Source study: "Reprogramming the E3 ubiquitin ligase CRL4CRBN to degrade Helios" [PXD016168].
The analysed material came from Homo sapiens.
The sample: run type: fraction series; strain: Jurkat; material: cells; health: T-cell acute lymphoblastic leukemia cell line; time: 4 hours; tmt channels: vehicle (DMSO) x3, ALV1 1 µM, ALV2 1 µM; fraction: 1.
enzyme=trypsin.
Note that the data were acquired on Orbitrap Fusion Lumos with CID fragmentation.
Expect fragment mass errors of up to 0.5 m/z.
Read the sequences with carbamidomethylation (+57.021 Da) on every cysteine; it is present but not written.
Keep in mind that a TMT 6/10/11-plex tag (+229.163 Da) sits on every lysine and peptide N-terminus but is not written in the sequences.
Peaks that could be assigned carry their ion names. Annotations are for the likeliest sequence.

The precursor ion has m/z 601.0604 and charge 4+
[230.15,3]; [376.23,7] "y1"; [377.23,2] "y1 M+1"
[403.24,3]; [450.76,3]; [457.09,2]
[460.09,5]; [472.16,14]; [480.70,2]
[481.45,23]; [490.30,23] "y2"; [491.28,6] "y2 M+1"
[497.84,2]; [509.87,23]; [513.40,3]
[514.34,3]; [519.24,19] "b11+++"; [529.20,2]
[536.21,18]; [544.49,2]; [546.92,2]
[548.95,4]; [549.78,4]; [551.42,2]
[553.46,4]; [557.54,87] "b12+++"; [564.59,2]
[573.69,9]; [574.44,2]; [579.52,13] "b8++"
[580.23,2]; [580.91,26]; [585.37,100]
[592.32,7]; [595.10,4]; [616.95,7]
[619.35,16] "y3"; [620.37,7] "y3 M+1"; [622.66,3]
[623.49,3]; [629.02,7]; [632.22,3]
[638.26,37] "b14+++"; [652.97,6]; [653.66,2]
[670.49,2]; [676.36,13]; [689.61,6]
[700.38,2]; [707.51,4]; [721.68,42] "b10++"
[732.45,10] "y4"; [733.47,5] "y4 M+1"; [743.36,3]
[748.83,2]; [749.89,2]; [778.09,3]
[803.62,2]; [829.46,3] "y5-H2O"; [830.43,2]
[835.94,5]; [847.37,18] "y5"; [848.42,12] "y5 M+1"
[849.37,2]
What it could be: {"VANDRDQEM[Oxidation]HIDLENK": 0.99}
Modified residues: oxidation on M9
Elemental formula: C94[13C]8H167N27[15N]2O35S
Backbone bonds with an ion: 7 of 15
Protein match: Pre-mRNA-splicing factor CWC22 homolog (CWC22, Q9HCG8)
Protein's organism: Homo sapiens